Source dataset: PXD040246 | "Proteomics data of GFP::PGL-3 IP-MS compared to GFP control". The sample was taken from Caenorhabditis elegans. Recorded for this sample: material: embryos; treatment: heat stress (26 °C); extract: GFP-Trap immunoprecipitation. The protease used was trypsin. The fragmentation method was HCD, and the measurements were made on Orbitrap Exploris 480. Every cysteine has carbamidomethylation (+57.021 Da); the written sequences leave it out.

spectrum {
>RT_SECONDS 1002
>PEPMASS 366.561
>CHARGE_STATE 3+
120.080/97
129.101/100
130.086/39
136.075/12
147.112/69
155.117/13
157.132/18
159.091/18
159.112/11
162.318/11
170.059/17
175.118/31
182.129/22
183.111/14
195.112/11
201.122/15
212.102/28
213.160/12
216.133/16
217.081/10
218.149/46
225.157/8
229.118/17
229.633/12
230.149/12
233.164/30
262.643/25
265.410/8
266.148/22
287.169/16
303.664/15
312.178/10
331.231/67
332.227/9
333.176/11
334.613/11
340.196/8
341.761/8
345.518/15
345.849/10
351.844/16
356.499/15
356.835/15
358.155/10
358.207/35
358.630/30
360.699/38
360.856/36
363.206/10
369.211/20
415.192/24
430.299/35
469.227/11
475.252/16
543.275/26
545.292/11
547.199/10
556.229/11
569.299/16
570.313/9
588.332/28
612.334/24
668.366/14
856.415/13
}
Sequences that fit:
* KTQPNVVLAK, very strong
Calculated monoisotopic mass: 1096.6604 Da; Intensity explained: 33%; Cleavages seen: 7 of 9; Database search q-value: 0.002; Protein match: Probable protein disulfide-isomerase A4 (C14B9.2, P34329); Position in protein: 548-557; Protein's organism: Caenorhabditis elegans; Observed mass: 1096.661 Da; Order taken from the database: K1-T2, P4-N5
Marked peaks: 129.101: y1-H2O, 130.086: y1-NH3, 147.112: y1, 201.122: y2-NH3, 218.149: y2, 230.149: b2, 331.231: y3, 340.196: b3-H2O, 358.207: b3, 430.299: y4, 569.299: b5, 668.366: b6